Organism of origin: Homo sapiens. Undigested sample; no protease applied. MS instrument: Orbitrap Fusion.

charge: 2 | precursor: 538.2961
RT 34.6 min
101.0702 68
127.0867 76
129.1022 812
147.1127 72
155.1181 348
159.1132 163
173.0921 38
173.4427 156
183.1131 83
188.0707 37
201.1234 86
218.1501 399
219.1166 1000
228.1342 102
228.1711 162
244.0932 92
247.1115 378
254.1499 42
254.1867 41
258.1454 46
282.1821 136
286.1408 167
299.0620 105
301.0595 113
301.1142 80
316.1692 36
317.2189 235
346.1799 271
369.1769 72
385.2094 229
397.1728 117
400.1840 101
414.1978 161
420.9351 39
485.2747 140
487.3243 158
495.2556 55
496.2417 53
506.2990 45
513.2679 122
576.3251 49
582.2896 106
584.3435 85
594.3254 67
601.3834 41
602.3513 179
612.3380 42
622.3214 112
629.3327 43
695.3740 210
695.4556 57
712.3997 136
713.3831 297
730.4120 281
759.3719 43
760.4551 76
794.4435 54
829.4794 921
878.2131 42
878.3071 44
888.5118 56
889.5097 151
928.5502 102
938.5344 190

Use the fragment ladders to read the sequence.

The 2+ precursor at m/z 538.2961 corresponds to a neutral mass of 1074.578 Da.

With water plus a proton (19.018) as the starting point, the y ladder from the C-terminus reads:
y2 218.1501: +199.1323 = a mass that would fit A + K
y3 317.2189: +99.0688 = V
y5 487.3243: +170.1054 = a mass that would fit A + V, or G + L/I
y6 602.3513: +115.0270 = D
y7 730.4120: +128.0607 = Q
y8 829.4794: +99.0674 = V
y9 928.5502: +99.0708 = V
From the final y ion to the whole peptide (MH+): 147.03 = M(+15.99)

From the N-terminus, the b series, with one proton (1.007) as its origin:
b2 247.1115: +246.1042 = a mass that would fit M(+15.99) + V
b3 346.1799: +99.0684 = V
b? 759.3719: +413.1920 = a stretch that the mass alone does not identify
What remains between the final b ion and the whole peptide (MH+, less water)? 298.20 = a stretch that the mass alone does not identify

These steps get as far as M(ox)VVQD<gap 170.1054>V<gap 199.1323>, leaving the gaps open.

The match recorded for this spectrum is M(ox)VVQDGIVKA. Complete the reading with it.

The gap of 170.1054 is GI, calculated 170.106.
The gap of 199.1323 is KA, calculated 199.132.
Total: 1074.574 Da calculated, 1074.578 Da from the precursor.

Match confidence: 99%
Labelled peaks:
219.1166  a(2)
829.4794  y(8)
218.1501  y(2)
247.1115  b(2)
713.3831  y(7)-NH3
730.4120  y(7)
346.1799  b(3)
317.2189  y(3)
385.2094  internal DGIV
695.3740  b(7)-CH4SO
602.3513  y(6)
286.1408  internal DGI
228.1711  internal VK
414.1978  internal QDGI
487.3243  y(5)
282.1821  b(3)-CH4SO
712.3997  y(7)-H2O
582.2896  b(6)-CH4SO
928.5502  y(9)
228.1342  internal VQ
400.1840  internal VQDG
244.0932  internal QD
201.1234  y(2)-NH3
584.3435  y(6)-H2O
183.1131  b(2)-CH4SO
301.1142  internal QDG
101.0702  immonium Q
794.4435  b(8)-CH4SO
506.2990  precursor-CH4SO++
759.3719  b(7)